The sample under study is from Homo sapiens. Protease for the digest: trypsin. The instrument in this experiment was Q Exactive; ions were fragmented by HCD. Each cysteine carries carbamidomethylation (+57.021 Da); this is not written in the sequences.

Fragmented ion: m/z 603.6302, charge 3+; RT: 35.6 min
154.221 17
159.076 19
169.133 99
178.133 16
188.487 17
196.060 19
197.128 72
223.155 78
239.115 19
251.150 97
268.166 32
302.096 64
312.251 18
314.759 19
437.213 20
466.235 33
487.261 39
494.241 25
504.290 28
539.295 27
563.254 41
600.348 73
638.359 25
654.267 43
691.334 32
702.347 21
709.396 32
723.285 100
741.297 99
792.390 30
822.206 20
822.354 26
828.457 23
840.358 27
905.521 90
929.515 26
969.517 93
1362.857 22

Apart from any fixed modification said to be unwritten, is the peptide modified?
Yes. What should be reported: oxidation on M16.

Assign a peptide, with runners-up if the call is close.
{"HLEGGCSVPVAVHTAM(+15.99)K": "firm, 99%"}

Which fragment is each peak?
ion	m/z
internal VP-CO	169.13
internal VP	197.13
a2	223.16
internal HT	239.12
b2	251.15
internal PVA	268.17
b4	437.21
y4	466.24
b5	494.24
internal PVAVH	504.29
y5-CH4SO	539.30
y6-CH4SO	638.36
b6	654.27
y7-CH4SO	709.40
b7-H2O	723.29
b7	741.30
b8-H2O	822.35
b8	840.36
y9-CH4SO	905.52
y9	969.52

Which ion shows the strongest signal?
The m/z 723.285 peak is b7-H2O, meaning the first 7 residues (HLEGGCS), charge 1+ after loss of water.

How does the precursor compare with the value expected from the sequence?
Calculated m/z: 603.6309; error: -1.2 ppm.

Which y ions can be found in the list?
y4 and y9.